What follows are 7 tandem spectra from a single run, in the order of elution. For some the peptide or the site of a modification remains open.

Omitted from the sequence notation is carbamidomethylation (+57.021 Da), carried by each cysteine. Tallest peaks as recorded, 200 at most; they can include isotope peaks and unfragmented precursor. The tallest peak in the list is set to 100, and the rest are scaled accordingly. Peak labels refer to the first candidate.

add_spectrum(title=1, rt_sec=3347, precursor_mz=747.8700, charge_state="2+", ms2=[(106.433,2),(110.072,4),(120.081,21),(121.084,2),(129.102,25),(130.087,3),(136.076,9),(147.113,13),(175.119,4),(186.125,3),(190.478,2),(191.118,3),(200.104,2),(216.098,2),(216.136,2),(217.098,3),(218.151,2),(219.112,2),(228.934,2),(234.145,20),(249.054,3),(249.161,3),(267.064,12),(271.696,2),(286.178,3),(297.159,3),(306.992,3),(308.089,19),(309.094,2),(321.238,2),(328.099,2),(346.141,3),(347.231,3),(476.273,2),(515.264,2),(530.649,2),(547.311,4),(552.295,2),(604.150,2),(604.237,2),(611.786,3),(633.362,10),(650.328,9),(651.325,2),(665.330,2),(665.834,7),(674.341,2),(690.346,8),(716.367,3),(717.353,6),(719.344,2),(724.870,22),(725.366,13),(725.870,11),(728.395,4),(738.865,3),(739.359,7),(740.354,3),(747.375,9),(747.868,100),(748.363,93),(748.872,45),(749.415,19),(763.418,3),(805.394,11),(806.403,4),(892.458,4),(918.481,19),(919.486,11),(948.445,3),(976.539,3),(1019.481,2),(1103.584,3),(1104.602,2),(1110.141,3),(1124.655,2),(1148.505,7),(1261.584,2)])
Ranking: no peptide assigned

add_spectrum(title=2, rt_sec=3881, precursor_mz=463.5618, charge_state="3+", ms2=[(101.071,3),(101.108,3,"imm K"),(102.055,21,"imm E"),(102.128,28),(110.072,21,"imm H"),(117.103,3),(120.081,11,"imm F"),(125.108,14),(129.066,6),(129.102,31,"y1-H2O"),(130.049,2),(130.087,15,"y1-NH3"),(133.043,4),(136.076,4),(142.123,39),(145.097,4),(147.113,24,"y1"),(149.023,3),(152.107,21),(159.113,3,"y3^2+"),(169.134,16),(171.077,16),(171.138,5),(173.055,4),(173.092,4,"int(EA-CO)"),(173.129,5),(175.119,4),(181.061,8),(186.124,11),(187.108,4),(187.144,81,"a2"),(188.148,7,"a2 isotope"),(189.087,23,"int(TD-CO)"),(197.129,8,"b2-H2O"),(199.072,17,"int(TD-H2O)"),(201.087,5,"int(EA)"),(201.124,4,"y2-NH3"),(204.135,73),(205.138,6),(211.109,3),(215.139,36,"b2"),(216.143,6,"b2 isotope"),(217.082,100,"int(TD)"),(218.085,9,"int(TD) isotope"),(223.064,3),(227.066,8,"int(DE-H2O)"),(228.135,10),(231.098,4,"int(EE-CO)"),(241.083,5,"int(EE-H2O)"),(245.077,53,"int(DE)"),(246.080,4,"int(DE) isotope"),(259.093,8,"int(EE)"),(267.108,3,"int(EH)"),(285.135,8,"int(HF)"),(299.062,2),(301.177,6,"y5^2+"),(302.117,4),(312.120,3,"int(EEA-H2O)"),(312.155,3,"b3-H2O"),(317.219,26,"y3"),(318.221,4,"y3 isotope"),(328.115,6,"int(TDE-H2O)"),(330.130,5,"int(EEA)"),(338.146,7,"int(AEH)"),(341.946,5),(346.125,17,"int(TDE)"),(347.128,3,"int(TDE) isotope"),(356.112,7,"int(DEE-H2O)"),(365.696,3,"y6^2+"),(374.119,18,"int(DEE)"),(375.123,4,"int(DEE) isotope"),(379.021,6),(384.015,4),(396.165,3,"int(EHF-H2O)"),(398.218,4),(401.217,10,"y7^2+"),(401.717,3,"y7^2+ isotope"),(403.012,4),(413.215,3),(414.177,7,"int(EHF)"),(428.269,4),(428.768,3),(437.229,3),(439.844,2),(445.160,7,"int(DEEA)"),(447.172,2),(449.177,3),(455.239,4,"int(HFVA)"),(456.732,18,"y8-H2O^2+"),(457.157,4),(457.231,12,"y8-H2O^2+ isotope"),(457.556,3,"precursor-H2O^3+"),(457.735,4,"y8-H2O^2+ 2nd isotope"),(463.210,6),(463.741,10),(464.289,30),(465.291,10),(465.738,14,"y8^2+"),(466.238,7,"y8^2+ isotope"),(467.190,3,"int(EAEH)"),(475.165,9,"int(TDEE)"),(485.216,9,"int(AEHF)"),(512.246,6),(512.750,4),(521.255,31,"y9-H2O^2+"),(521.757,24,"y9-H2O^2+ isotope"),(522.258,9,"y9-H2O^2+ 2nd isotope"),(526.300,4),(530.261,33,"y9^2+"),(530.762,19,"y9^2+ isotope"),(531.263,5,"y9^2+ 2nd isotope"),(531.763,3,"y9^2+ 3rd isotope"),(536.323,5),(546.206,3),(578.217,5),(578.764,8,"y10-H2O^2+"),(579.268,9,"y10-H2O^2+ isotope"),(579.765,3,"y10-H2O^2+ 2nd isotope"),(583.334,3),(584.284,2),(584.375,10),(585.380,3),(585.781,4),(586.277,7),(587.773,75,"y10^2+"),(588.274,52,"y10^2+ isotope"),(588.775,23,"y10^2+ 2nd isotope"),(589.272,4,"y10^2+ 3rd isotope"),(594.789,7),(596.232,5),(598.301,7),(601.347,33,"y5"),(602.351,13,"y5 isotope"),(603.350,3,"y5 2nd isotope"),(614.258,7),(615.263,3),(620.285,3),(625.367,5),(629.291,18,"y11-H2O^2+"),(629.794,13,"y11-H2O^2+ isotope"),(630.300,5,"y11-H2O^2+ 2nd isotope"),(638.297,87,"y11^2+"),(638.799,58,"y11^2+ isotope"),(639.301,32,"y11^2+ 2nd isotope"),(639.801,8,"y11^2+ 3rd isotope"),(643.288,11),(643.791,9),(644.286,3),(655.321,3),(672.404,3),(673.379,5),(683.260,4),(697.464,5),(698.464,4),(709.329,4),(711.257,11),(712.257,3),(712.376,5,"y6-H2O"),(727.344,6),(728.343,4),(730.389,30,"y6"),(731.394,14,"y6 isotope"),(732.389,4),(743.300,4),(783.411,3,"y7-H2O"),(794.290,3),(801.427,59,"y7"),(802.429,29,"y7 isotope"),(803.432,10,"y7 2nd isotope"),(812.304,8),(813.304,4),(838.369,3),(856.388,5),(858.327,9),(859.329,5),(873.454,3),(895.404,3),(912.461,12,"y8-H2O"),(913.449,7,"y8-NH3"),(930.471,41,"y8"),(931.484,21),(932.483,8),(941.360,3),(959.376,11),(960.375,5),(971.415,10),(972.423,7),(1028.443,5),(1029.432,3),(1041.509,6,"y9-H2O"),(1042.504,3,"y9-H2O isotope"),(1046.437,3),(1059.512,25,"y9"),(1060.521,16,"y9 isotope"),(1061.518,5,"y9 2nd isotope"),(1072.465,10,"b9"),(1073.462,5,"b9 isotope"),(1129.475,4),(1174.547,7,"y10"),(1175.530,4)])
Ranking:
  LTDEEAEHFVAK (moderate, 75%)

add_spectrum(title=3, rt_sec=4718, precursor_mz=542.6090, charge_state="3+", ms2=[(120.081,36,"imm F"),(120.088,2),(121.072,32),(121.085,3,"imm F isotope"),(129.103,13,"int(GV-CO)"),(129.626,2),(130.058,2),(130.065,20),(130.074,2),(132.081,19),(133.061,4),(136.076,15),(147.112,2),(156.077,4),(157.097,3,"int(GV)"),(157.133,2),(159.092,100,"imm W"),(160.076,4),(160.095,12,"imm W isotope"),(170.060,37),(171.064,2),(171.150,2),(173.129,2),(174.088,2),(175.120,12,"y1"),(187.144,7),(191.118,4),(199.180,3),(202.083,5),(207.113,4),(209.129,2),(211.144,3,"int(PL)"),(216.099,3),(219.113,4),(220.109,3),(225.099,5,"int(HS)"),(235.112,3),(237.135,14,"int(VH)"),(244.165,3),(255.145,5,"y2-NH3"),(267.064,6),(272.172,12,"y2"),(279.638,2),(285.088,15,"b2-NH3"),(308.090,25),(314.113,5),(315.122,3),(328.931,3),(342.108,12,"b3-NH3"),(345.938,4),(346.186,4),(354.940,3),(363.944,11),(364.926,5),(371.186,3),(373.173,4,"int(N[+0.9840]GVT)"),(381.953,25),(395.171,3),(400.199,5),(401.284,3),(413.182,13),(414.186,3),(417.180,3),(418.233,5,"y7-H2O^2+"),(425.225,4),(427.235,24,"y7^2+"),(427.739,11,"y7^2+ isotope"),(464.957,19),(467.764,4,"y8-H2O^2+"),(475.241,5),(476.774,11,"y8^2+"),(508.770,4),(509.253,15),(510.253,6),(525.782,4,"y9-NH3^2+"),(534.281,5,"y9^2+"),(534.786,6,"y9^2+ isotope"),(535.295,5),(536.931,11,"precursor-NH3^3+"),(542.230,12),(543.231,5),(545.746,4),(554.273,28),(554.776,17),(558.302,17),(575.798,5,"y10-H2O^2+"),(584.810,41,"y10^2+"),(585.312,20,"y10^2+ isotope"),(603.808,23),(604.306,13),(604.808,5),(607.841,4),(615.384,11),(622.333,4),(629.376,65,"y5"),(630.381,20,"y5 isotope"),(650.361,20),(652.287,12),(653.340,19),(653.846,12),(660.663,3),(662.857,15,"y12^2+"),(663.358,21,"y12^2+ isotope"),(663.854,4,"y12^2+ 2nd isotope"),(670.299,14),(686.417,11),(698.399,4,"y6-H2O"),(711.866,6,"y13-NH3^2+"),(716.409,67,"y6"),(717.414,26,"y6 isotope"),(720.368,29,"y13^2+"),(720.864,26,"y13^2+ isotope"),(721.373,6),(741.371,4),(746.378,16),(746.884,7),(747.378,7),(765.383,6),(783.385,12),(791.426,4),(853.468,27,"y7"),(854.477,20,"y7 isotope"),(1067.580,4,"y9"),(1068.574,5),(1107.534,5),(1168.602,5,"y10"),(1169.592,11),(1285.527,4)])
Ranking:
  WN[+0.9840]GVTDVHSPLFPR (high, 90%)
Mass error: +3.3 ppm | Source protein: Putative chitinase (A0A4D5RBB9) | Order not fixed by the main ion series: G3-V4, P10-F12

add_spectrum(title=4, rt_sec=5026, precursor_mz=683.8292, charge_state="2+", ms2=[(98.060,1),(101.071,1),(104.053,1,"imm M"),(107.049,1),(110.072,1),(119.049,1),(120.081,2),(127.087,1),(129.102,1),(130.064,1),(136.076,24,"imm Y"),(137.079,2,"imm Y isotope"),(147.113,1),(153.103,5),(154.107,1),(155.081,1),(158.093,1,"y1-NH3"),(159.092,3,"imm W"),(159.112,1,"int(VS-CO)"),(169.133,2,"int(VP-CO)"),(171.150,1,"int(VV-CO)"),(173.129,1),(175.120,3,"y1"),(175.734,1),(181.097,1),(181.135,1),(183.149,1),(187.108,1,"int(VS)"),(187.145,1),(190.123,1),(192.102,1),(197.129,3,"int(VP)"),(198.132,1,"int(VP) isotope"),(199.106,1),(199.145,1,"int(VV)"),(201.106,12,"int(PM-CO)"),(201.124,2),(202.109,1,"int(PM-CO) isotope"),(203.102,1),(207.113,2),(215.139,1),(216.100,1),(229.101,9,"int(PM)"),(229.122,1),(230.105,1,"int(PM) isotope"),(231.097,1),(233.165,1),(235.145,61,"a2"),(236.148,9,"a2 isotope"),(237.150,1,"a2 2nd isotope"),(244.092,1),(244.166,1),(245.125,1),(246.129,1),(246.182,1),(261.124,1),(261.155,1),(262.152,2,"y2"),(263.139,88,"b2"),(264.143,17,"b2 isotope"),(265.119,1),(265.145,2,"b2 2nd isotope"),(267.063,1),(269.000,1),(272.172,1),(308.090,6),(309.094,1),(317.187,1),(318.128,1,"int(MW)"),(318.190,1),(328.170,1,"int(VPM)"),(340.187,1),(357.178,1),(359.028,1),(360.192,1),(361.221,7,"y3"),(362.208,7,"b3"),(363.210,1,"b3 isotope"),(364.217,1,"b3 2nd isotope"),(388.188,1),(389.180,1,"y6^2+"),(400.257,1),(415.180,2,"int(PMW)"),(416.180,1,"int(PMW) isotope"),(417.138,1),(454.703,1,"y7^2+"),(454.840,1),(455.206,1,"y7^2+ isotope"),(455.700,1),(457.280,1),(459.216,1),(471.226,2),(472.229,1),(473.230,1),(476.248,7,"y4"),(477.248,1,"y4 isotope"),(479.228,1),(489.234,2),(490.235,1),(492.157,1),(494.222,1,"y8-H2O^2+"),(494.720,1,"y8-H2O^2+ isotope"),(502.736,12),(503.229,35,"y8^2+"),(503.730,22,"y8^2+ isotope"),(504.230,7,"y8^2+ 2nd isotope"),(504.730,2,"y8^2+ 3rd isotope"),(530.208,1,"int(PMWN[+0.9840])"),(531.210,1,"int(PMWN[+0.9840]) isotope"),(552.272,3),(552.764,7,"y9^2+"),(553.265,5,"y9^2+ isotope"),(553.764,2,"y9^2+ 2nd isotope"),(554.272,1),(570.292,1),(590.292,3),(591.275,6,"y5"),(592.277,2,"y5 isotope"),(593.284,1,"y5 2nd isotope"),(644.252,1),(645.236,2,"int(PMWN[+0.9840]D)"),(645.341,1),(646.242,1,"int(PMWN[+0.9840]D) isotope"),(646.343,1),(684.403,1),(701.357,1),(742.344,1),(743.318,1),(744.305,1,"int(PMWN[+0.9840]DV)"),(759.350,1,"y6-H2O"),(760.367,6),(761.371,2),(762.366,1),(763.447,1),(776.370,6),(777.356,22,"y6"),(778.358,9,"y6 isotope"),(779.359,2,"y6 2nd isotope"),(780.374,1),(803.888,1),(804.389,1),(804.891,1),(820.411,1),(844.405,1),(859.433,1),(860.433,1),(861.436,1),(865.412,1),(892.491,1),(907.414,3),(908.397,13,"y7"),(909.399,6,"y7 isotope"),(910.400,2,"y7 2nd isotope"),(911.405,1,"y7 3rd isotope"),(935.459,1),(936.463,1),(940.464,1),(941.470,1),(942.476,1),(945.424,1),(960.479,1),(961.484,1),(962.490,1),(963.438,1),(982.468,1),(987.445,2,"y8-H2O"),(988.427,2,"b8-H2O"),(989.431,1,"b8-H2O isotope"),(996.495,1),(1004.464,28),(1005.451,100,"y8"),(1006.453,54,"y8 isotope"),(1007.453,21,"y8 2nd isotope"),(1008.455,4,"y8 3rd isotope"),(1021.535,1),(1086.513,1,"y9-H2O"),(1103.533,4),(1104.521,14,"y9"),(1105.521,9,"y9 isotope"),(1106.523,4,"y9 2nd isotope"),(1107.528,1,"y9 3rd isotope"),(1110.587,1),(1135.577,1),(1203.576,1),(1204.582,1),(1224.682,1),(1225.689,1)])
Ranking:
  YVVPMWN[+0.9840]DVSR (very high, 99%)
Mass error: +3.7 ppm | Order not fixed by the main ion series: Y1-V2

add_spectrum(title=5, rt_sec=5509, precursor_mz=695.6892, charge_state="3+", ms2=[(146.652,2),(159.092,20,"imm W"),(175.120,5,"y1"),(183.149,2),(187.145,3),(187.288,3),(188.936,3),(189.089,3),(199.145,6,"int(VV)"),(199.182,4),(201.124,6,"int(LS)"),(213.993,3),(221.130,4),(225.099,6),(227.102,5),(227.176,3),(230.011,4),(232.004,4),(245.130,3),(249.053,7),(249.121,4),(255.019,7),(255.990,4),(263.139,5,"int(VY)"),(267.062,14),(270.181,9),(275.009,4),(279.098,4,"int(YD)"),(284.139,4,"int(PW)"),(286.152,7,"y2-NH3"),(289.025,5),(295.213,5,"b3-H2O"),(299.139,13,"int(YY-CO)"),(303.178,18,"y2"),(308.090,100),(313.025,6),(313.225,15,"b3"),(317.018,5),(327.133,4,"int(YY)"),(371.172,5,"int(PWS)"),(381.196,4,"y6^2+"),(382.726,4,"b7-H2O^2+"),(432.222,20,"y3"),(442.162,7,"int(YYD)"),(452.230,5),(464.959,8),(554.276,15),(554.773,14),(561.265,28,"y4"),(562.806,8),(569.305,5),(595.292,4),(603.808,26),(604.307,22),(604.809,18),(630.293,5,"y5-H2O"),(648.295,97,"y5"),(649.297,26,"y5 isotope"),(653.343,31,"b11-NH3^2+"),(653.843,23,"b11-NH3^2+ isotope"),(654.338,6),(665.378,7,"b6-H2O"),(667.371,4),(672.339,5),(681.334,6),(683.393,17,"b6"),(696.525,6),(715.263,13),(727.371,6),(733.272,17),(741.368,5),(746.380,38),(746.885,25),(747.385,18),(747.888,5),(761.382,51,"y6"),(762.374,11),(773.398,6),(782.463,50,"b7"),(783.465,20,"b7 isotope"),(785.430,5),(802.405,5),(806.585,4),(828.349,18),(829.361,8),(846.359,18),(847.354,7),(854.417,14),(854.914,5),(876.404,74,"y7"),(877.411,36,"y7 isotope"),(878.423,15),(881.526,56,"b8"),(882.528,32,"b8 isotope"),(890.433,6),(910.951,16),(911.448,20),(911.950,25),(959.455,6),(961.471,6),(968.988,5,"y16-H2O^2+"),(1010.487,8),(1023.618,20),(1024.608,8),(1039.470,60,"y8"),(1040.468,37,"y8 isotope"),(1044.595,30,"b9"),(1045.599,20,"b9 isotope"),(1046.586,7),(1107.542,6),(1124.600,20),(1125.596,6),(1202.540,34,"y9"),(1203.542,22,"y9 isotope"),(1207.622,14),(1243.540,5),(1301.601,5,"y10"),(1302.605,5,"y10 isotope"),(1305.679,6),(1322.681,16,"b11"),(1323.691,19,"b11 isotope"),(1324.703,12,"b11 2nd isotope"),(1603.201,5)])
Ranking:
  KALPWSVVYYDLSEEQR picked at isotope +2 (very high, 99%)
Order not fixed by the main ion series: K1-L3, P4-S6

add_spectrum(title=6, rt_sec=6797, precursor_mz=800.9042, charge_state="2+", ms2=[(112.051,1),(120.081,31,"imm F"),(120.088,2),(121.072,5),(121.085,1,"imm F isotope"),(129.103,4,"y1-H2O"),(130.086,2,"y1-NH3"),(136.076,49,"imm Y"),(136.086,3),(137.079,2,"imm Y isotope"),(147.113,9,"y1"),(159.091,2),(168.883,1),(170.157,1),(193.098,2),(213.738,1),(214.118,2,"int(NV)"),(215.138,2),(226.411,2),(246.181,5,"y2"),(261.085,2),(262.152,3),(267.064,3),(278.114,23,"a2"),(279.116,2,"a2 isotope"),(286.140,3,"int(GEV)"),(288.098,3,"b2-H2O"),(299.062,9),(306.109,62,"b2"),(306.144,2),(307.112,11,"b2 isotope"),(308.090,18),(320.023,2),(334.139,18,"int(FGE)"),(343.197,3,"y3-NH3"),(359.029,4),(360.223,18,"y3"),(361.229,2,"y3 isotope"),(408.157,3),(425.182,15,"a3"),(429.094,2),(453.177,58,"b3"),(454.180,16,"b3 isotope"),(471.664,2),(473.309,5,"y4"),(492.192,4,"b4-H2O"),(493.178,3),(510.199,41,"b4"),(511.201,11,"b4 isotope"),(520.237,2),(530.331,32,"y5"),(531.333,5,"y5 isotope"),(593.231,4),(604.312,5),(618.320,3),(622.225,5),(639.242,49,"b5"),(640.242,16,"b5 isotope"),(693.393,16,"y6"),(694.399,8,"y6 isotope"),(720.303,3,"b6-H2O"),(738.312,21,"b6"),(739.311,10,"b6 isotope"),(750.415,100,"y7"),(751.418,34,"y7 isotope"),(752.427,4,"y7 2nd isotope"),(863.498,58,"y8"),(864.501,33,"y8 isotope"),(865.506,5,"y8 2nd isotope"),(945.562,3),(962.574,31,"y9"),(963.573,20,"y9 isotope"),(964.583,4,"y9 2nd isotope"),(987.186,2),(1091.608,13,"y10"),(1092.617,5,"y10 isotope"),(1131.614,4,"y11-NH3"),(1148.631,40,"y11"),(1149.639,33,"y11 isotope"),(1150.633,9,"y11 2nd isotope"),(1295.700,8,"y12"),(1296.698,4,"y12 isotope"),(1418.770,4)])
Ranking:
  [+27.9949]-NYFGEVLGYGLNVK (high, 90%)
Mass error: +0.3 ppm | Order not fixed by the main ion series: N1-Y2

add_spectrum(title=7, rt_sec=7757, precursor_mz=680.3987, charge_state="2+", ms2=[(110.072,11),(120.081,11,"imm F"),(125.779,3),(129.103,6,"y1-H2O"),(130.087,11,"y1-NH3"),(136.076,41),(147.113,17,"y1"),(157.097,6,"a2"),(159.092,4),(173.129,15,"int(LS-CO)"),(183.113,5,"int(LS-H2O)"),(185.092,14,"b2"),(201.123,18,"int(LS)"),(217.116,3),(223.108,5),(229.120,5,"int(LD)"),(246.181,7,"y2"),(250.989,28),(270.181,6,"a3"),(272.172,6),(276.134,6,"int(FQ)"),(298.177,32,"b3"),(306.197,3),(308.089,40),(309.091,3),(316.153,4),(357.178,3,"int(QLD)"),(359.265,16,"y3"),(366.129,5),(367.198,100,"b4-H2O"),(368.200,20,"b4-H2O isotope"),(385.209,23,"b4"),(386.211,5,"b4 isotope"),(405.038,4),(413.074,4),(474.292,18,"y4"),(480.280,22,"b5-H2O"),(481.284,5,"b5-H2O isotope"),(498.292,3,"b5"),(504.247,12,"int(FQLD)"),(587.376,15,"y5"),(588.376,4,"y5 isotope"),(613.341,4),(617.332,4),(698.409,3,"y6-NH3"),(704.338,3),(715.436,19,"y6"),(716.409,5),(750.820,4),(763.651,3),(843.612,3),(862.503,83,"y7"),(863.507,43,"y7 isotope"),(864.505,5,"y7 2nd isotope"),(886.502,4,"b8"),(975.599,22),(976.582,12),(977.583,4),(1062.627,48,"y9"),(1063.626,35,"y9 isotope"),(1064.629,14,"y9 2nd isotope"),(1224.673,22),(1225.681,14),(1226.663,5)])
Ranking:
  [+27.9949]-GVLSIFQLDLVK (high, 85%)
Mass error: +1.4 ppm | Order not fixed by the main ion series: G1-V2

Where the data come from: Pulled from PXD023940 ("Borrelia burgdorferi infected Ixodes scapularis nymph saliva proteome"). The study identifies saliva proteins secreted by Ixodes scapularis nymph ticks, uninfected or infected with Borrelia burgdorferi, to find candidates linked to Lyme disease transmission. Saliva was collected non-invasively from unfed nymphs, from nymphs fed on rabbits every 12 h through 72 h, and from replete-fed nymphs. Each time point was analysed by LC-MS/MS in triplicate. Saliva collected into 2% pilocarpine-PBS; about 2 µg protein digested in-solution with trypsin in 2 M urea, reduced with TCEP, alkylated with iodoacetamide; nanoflow LC-MS/MS on a Q Exactive; spectral counting (NSAF). Conditions of this sample: organism: Ixodes scapularis; material: saliva. Protein cleavage by trypsin. Measured on Q Exactive.